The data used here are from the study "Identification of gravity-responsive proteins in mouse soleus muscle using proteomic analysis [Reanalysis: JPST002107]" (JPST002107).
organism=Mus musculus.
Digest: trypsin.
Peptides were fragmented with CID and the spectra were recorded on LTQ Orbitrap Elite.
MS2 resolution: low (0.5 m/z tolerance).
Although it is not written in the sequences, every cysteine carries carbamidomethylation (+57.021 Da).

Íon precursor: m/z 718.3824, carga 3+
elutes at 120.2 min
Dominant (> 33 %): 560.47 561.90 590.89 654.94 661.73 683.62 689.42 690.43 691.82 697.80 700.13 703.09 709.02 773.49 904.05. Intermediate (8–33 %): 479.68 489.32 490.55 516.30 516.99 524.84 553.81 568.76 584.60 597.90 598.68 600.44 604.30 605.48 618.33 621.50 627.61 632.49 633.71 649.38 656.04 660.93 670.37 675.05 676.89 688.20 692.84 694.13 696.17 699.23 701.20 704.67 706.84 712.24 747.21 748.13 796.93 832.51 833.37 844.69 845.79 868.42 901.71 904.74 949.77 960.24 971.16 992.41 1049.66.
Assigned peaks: 489.32: y5, 560.47: y6 +A, 773.49: y9 +GGV, 844.69: y10 +A, 479.68: y11++ +L, 696.17: y14++ +K[+43.0058]DF, 1049.66: b10, 748.13: b15++, 868.42: b18++ +VAA, 904.05: b19++ +A, 845.79: y10 isotope
Putative peptide: TDAAVSFAK[+43.0058]DFLAGGVAAAISK, 30%